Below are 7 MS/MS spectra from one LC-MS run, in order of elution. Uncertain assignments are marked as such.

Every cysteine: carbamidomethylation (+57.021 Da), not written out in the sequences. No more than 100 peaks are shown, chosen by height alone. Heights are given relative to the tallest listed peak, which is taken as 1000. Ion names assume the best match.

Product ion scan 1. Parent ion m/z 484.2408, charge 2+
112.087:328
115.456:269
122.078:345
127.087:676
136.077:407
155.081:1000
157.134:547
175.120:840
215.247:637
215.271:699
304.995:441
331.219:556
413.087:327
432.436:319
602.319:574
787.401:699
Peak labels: 175.120 y1, 331.219 y2, 155.081 b2, 127.087 a2, 112.087 imm R-NH3, 136.077 imm Y
Possible sequences:
  GPYFGDRR 90%

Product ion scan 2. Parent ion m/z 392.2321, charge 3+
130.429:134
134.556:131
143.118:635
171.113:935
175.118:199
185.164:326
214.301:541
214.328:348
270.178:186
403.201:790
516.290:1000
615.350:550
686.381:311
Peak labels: 175.118 y1, 171.113 b2, 143.118 a2
Possible sequences:
  GLLGSVSSSLVR 60%

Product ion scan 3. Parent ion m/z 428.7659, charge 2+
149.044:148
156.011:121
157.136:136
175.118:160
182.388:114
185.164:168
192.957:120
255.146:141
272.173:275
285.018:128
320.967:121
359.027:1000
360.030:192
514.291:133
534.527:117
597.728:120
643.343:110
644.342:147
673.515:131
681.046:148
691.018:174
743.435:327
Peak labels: 175.118 y1, 272.173 y2, 743.435 y7, 255.146 y2-NH3
Possible sequences:
  LLLSASPR 90%

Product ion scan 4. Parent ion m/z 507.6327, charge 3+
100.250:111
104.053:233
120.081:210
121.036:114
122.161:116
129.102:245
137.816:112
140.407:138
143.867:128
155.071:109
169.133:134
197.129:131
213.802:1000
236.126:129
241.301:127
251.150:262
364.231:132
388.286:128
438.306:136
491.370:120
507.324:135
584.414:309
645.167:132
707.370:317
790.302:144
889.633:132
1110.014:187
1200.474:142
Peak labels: 388.286 y3, 584.414 y5, 251.150 b2, 364.231 b3, 707.370 b6, 129.102 y1-H2O, 438.306 internal PVLK, 104.053 imm M
Possible sequences:
  IHLDEVVMPVLKK 90%

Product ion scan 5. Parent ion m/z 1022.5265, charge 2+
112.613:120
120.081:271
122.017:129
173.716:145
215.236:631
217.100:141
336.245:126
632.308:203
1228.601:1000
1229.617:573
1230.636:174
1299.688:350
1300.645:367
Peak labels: 1299.688 y14, 632.308 b7, 120.081 imm F
Possible sequences:
  GEFLGGAIAPGVQVSSDAAAAR 60%

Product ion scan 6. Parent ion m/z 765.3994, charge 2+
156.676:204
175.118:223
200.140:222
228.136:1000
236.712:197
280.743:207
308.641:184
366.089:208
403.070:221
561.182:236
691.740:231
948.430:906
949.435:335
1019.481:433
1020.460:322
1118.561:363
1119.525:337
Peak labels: 175.118 y1, 948.430 y8, 1019.481 y9, 1118.561 y10, 228.136 b2, 200.140 a2, 949.435 y8 M+1
Possible sequences:
  INIAVAPLCNAMSR 90%

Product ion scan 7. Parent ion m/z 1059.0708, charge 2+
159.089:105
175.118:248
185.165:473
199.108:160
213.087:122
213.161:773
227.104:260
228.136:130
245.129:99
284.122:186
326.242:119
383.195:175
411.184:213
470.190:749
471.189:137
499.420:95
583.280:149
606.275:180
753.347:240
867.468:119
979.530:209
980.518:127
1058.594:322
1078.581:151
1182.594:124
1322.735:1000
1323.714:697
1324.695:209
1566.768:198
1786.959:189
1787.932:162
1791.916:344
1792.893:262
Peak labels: 175.118 y1, 606.275 y6, 753.347 y7, 979.530 y9, 1078.581 y10, 1322.735 y12, 1791.916 y17, 213.161 b2, 326.242 b3, 185.165 a2, 199.108 internal PE-CO, 213.087 internal DP, 227.104 internal PE, 245.129 internal PF, 284.122 internal PEG, 470.190 internal PEGAD, 471.189 internal PEGAD M+1
Possible sequences:
  IVLPEGADPFVLLFSESAGR 90%

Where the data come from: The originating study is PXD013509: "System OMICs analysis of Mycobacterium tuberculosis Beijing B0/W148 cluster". Sample species: Mycobacterium tuberculosis. The sample: material: cells; medium: Middlebrook 7H9 with OADC; extract: whole-cell lysate, in-gel trypsin digest. Proteins were proteolysed with trypsin. Measured on Q Exactive.